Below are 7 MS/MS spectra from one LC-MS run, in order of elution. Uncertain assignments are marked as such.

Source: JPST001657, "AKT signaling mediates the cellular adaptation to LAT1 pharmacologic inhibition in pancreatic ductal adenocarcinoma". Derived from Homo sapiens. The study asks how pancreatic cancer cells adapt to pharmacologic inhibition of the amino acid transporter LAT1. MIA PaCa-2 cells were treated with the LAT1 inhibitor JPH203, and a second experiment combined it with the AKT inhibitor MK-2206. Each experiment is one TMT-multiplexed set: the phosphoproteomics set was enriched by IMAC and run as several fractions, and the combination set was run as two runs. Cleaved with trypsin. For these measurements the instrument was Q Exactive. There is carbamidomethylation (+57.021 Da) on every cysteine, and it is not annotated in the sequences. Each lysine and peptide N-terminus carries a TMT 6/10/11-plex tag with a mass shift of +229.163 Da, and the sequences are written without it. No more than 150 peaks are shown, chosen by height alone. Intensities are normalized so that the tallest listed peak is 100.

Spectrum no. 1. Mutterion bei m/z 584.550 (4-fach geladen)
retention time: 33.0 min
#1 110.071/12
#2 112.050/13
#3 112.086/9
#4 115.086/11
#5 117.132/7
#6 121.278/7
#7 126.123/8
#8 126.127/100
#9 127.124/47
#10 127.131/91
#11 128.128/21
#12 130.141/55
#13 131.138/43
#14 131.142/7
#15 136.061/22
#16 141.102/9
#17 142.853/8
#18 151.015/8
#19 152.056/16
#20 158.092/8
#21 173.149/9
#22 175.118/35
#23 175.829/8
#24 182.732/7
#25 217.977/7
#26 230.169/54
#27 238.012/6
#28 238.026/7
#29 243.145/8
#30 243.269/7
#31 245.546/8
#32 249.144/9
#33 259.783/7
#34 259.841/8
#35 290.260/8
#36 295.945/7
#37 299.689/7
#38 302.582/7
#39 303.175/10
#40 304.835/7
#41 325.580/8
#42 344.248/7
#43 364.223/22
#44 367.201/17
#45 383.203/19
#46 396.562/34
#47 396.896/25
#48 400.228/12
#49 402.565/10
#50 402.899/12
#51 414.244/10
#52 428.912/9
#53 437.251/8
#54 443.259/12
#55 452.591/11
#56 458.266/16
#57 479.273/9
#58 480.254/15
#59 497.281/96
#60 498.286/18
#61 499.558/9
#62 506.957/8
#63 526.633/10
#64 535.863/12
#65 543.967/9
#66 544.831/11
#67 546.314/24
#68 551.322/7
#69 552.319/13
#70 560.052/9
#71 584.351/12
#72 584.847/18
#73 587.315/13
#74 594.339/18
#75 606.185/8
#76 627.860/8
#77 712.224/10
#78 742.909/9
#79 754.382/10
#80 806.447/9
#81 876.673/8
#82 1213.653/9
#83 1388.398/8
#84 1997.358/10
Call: RSCQKS(+79.97)PAQQEPPQR (prob. 0.85); or RS(+79.97)CQKSPAQQEPPQR (prob. 0.10)
Too few site-determining ions to place the modification firmly.
From protein: AF4/FMR2 family member 1 (AFF1, P51825) | Order not shown by the fragments: R1-Q9, Q10-E11
Ions assigned (first sequence): y1 +R 175.118, y2 +Q 303.175, y3 +P 400.228, y4 +P 497.281, y4^2+ 249.144, y6 +QE 754.382, y1-NH3 158.092, y3-NH3 383.203, y4-H2O 479.273, y4-NH3 480.254, b6-H3PO4^2+ 594.339, b10-H3PO4^2+ 806.447, precursor-H3PO4^4+ 560.052, imm(R-NH3) 112.086, whole tag 230.169, reporter ion 126.123, reporter ion 126.127, reporter ion 127.124, reporter ion 127.131, reporter ion 128.128, reporter ion 130.141, reporter ion 131.138, reporter ion 131.142, y4 iso1 498.286

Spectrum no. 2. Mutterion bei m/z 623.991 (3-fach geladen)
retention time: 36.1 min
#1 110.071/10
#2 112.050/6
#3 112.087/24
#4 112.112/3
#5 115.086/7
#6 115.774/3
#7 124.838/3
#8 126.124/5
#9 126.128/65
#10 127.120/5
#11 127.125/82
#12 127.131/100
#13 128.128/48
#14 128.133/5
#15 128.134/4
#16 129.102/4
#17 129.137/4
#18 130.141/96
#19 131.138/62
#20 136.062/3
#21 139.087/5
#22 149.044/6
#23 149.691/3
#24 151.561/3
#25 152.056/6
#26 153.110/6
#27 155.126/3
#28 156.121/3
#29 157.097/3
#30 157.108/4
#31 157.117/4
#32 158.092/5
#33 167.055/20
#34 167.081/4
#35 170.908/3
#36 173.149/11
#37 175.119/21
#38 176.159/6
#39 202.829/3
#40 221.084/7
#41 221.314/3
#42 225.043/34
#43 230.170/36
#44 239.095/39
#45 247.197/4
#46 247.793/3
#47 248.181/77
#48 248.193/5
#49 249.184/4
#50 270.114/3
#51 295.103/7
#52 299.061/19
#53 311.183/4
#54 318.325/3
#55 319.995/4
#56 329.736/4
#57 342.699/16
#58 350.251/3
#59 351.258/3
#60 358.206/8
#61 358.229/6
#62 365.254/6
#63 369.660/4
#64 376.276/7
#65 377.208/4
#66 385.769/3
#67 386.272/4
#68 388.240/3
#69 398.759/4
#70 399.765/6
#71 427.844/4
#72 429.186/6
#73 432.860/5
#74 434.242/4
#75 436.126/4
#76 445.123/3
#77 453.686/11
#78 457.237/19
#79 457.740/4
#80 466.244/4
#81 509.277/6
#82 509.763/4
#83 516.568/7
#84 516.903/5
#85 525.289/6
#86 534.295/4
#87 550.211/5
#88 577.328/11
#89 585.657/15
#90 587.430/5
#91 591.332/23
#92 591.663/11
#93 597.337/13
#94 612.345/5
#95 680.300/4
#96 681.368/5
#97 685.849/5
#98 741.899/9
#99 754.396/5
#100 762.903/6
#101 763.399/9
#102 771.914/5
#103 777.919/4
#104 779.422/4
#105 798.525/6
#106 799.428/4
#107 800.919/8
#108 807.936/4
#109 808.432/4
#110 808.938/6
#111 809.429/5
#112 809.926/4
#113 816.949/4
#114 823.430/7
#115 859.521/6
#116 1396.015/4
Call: no peptide assigned

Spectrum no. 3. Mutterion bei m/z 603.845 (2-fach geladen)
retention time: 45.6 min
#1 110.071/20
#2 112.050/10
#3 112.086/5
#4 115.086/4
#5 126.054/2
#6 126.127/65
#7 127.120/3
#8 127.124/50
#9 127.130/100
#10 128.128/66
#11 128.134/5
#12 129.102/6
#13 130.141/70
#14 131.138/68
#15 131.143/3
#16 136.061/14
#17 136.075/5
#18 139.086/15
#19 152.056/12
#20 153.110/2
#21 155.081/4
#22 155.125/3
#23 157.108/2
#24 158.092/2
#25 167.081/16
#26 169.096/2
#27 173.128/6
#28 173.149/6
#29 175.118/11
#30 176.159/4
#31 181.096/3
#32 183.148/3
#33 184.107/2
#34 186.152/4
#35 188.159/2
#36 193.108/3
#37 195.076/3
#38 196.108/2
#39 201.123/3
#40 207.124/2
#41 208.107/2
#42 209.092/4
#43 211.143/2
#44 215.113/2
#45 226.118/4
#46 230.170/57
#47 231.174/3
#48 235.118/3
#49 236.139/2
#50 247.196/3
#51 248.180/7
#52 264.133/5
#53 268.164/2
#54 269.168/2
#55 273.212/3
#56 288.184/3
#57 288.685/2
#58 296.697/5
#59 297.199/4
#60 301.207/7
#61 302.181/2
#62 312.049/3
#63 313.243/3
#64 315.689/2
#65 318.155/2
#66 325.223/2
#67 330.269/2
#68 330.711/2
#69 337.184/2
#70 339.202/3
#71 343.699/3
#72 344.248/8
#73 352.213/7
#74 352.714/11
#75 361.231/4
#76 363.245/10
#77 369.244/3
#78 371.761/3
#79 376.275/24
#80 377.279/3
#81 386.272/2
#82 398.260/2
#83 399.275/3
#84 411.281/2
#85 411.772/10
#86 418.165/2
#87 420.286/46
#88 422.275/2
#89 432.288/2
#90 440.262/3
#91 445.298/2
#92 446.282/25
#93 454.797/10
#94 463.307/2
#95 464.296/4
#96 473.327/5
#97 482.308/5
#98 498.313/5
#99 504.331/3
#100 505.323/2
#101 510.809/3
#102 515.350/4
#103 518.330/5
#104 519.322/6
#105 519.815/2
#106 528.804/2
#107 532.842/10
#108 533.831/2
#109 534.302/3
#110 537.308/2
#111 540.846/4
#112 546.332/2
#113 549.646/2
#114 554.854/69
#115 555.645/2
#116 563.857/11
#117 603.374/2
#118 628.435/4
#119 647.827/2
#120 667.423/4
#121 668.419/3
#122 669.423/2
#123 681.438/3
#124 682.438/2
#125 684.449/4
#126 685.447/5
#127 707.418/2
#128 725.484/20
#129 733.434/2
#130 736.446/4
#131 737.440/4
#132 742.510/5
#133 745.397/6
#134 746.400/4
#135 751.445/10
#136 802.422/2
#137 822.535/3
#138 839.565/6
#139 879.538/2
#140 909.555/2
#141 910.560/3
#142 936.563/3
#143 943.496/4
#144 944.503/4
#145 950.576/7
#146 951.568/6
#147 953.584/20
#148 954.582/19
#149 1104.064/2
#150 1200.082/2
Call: no peptide assigned

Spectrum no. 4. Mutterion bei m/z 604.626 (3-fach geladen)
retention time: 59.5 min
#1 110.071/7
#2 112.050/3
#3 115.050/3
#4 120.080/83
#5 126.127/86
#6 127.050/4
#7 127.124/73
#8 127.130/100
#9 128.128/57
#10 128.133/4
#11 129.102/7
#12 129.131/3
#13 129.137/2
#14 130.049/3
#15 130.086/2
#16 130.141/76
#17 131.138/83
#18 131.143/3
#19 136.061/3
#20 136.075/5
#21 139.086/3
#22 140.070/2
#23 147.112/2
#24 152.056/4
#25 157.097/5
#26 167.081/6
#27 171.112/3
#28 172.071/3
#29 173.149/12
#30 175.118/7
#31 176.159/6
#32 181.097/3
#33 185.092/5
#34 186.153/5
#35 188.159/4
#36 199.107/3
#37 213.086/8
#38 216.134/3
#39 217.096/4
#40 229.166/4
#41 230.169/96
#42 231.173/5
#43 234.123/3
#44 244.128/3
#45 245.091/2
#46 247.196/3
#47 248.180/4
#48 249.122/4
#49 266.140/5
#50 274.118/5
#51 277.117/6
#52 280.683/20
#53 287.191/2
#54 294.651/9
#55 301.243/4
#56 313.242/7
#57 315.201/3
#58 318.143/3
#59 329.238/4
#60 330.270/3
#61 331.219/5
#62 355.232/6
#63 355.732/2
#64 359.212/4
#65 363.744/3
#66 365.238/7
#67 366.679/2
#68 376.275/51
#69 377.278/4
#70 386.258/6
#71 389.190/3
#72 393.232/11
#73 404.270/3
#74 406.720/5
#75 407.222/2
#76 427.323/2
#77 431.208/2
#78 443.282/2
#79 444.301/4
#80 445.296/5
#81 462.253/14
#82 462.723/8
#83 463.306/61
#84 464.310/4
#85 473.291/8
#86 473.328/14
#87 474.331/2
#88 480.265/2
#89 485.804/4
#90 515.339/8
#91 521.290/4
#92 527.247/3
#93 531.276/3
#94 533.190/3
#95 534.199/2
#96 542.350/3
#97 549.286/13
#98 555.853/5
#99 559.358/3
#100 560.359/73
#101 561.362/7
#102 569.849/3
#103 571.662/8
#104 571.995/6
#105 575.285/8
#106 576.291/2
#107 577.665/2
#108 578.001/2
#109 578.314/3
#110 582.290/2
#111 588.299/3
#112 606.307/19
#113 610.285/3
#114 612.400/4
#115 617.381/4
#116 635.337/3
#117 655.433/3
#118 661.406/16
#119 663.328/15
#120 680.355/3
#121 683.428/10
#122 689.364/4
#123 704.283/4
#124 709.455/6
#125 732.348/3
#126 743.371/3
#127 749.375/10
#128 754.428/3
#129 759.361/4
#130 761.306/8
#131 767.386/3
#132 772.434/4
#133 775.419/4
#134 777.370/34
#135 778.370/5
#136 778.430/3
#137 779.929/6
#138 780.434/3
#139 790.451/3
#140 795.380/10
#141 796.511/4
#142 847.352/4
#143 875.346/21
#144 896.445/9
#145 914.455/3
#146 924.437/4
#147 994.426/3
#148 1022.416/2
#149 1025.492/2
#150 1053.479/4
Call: YS(+79.97)SGGNFETPSK (prob. 0.80); or YSS(+79.97)GGNFETPSK (prob. 0.15)
Too few site-determining ions to place the modification firmly.
From protein: Occludin (OCLN, Q16625)
Ions assigned (first sequence): y1 +K 376.275, y2 +S 463.306, y3 +P 560.359, y3^2+ 280.683, y4 +T 661.406, y5 +E 790.451, b1 +Y 393.232, b4 +S(+79.97)SG 704.283, b5 +G 761.306, b6 +N 875.346, b7 +F 1022.416, y2-H2O 445.296, y3-H2O 542.350, y5-H2O 772.434, b2-H3PO4 462.253, b3-H3PO4 549.286, b4-H3PO4 606.307, b5-H3PO4 663.328, b6-H3PO4 777.370, b7-H3PO4 924.437, b8-H3PO4 1053.479, a1 365.238, a6 847.352, a7 994.426, internal-GG 115.050, internal-PS-CO 157.097, internal-PS-H2O 167.081, internal-TP-CO 171.112, internal-GN 172.071, internal-TP-H2O 181.097, internal-PS 185.092, internal-TP 199.107, internal-FE-CO 249.122, internal-FE 277.117, imm(F) 120.080, imm(Y) 136.075, whole tag 230.169, reporter ion 126.127, reporter ion 127.124, reporter ion 127.130, reporter ion 128.128, reporter ion 128.133, reporter ion 129.131, reporter ion 129.137, reporter ion 130.141, reporter ion 131.138, reporter ion 131.143, whole tag iso1 231.173, y1 iso1 377.278, y2 iso1 464.310, y3 iso1 561.362, b6-H3PO4 iso1 778.370

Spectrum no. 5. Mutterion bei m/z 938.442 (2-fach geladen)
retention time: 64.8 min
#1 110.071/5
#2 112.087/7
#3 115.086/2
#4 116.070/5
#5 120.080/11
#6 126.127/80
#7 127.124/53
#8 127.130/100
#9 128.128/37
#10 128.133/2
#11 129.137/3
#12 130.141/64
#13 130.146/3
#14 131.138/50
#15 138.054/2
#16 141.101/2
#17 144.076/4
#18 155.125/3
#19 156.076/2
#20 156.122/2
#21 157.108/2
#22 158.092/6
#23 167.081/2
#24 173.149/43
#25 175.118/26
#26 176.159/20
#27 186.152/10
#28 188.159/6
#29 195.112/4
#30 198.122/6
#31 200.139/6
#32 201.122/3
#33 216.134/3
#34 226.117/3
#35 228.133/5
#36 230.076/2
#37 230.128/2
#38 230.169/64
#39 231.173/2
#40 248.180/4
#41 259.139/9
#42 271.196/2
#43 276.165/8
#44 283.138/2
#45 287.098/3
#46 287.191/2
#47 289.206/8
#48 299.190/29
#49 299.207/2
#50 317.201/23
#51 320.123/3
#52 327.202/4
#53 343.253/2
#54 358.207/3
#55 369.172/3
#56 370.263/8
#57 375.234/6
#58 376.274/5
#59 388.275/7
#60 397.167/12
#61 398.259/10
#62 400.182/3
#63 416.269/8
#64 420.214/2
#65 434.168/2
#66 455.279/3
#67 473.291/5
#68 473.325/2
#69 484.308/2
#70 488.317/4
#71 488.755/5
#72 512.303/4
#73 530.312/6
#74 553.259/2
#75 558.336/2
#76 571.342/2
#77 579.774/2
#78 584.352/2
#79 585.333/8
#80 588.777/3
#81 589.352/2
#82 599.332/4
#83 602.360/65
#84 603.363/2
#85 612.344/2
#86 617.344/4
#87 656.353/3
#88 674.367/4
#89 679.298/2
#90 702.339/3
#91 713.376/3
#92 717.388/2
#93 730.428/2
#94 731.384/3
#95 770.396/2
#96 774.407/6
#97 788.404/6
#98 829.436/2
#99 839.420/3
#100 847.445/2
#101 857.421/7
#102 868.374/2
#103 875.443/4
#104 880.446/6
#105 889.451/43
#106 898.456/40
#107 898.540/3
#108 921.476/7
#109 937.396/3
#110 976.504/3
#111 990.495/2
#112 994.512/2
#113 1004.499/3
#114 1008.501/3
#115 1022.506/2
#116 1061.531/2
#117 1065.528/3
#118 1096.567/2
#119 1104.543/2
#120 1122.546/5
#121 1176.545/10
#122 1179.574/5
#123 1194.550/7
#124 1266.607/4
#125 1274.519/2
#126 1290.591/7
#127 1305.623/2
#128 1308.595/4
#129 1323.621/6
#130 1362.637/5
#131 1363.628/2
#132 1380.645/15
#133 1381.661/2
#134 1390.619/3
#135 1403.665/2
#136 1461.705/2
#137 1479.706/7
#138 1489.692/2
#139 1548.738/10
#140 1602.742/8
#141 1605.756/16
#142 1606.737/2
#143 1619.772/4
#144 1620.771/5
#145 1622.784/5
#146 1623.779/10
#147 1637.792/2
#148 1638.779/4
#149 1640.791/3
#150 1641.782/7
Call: S(+79.97)VGGSGGGSFGDNLVTR (prob. 0.99)
From protein: Prelamin-A/C (LMNA, P02545) | Order not shown by the fragments: none
Ions assigned: y1 +R 175.118, y2 +T 276.165, y3 +V 375.234, y4 +L 488.317, y5 +N 602.360, y6 +D 717.388, y7 +G 774.407, y8 +F 921.476, y9 +S 1008.501, y10 +G 1065.528, y11 +G 1122.546, y12 +G 1179.574, y13 +S 1266.607, y14 +G 1323.621, y15 +G 1380.645, y16 +V 1479.706, b1 +S(+79.97) 397.167, b3 +VG 553.259, b8 868.374, b12 1274.519, y1-H2O 157.108, y1-NH3 158.092, y2-NH3 259.139, y3-NH3 358.207, y5-H2O 584.352, y5-NH3 585.333, y9-H2O 990.495, y11-H2O 1104.543, y14-H2O 1305.623, y15-H2O 1362.637, y16-H2O 1461.705, b2-H3PO4 398.259, b3-H3PO4 455.279, b4-H3PO4 512.303, b5-H3PO4 599.332, b5-H2O 679.298, b6-H3PO4 656.353, b7-H3PO4 713.376, b8-H3PO4 770.396, b9-H3PO4 857.421, b10-H3PO4 1004.499, b12-H3PO4 1176.545, b13-H3PO4 1290.591, b14-H3PO4 1403.665, a1 369.172, precursor-H3PO4^2+ 889.451, internal-NL-CO 200.139, internal-VT 201.122, internal-NL 228.133, internal-DN 230.076, internal-GDN 287.098, internal-FGD 320.123, internal-NLV 327.202, internal-GDNL 400.182, internal-FGDN 434.168, imm(R-NH3) 112.087, imm(F) 120.080, whole tag 230.169, reporter ion 126.127, reporter ion 127.124, reporter ion 127.130, reporter ion 128.128, reporter ion 128.133, reporter ion 129.137, reporter ion 130.141, reporter ion 130.146, reporter ion 131.138, whole tag iso1 231.173, y5 iso1 603.363

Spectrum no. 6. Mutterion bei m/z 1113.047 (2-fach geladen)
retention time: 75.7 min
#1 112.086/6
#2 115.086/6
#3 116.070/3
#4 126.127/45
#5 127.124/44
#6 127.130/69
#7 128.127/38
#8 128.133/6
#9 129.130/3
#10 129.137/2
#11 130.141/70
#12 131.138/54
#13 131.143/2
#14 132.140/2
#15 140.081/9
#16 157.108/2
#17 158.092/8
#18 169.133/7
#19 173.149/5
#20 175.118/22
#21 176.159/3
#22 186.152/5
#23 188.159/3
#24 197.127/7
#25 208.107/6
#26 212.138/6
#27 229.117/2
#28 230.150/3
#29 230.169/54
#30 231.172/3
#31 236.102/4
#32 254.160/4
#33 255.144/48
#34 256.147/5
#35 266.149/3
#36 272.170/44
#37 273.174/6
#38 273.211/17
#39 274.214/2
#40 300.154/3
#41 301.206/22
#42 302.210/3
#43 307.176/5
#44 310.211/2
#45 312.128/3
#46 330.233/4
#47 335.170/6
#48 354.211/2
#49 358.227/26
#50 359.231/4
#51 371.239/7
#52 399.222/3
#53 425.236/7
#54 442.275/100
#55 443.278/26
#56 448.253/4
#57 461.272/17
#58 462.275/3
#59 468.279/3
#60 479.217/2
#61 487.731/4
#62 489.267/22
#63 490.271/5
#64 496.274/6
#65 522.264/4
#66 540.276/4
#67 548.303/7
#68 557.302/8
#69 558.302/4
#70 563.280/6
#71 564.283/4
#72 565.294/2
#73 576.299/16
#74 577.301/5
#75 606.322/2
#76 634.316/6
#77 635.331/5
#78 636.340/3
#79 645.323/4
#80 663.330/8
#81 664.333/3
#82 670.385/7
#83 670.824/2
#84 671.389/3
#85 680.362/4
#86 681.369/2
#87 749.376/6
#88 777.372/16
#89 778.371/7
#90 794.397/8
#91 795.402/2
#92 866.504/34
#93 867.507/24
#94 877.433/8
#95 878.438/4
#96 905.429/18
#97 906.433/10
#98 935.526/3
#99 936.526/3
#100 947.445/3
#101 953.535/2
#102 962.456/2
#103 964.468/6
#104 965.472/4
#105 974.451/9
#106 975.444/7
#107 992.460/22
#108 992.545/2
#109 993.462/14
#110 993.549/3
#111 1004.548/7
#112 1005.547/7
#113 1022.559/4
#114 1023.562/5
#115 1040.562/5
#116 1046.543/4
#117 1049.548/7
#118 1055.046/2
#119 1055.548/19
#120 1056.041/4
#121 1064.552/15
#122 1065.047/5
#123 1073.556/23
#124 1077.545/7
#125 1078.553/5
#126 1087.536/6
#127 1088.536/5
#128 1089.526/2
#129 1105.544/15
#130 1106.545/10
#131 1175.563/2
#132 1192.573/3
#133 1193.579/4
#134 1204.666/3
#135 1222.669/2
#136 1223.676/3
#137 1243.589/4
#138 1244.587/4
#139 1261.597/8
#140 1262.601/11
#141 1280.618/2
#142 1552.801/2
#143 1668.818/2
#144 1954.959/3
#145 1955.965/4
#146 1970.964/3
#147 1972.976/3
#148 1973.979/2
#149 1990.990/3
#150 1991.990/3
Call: AGMSSNQSISS(+79.97)PVLDAVPR (prob. 0.95)
From protein: Serine/arginine repetitive matrix protein 2 (SRRM2, Q9UQ35) | Order not shown by the fragments: P12-V13
Ions assigned: y1 +R 175.118, y2 +P 272.170, y3 +V 371.239, y4 +A 442.275, y5 +D 557.302, y6 +L 670.385, y8 +PV 866.504, b1 +A 301.206, b2 +G 358.227, b3 +M 489.267, b4 +S 576.299, b5 +S 663.330, b6 +N 777.372, b7 +Q 905.429, b8 +S 992.460, b9 +I 1105.544, b10 +S 1192.573, y1-H2O 157.108, y1-NH3 158.092, y2-H2O 254.160, y2-NH3 255.144, y3-NH3 354.211, y5-NH3 540.276, y9-H3PO4 935.526, y10-H3PO4 1022.559, y12-H3PO4 1222.669, b5-H2O 645.323, b8-H2O 974.451, b9-H2O 1087.536, b11-H3PO4 1261.597, a1 273.211, a2 330.233, a3 461.272, a4 548.303, a5 635.331, a6 749.376, a7 877.433, a8 964.468, a9 1077.545, internal-PV-CO 169.133, internal-PV 197.127, internal-LD 229.117, internal-LDA 300.154, internal-PVL 310.211, internal-VLDA 399.222, internal-PVLD 425.236, internal-PVLDA 496.274, imm(R-NH3) 112.086, whole tag 230.169, reporter ion 126.127, reporter ion 127.124, reporter ion 127.130, reporter ion 128.127, reporter ion 128.133, reporter ion 129.130, reporter ion 129.137, reporter ion 130.141, reporter ion 131.138, reporter ion 131.143, reporter ion iso1 132.140, whole tag iso1 231.172, y2-NH3 iso1 256.147, y2 iso1 273.174, a1 iso1 274.214, b1 iso1 302.210, b2 iso1 359.231, y4 iso1 443.278, a3 iso1 462.275, b3 iso1 490.271, y5 iso1 558.302, b4 iso1 577.301, a5 iso1 636.340, b5 iso1 664.333, y6 iso1 671.389, b6 iso1 778.371, y8 iso1 867.507, a7 iso1 878.438, b7 iso1 906.433, y9-H3PO4 iso1 936.526, a8 iso1 965.472, b8 iso1 993.462, a9 iso1 1078.553, b9-H2O iso1 1088.536, b9 iso1 1106.545, b10 iso1 1193.579, b11-H3PO4 iso1 1262.601

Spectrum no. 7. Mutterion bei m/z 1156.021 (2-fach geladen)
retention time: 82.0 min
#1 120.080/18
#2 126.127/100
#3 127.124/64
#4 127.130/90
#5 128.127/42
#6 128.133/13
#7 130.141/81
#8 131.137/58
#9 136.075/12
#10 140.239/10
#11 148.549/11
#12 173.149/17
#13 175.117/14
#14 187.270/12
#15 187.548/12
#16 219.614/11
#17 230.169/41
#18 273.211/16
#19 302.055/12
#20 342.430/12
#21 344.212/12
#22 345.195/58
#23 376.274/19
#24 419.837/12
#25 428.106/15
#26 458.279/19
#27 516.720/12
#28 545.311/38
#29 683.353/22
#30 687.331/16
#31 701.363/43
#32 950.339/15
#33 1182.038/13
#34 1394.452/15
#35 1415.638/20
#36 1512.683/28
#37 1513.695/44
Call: DLSSS(+79.97)PPGPYGQEMYAFR (prob. 0.80); or DLSS(+79.97)SPPGPYGQEMYAFR (prob. 0.05)
Too few site-determining ions to place the modification firmly.
From protein: 5'-AMP-activated protein kinase subunit beta-2 (PRKAB2, O43741)
Ions assigned (first sequence): y1 +R 175.117, y5 687.331, y12 1415.638, y13 +P 1512.683, b1 +D 345.195, b2 +L 458.279, b3 +S 545.311, b5-H3PO4 701.363, imm(F) 120.080, imm(Y) 136.075, whole tag 230.169, reporter ion 126.127, reporter ion 127.124, reporter ion 127.130, reporter ion 128.127, reporter ion 128.133, reporter ion 130.141, reporter ion 131.137, y13 iso1 1513.695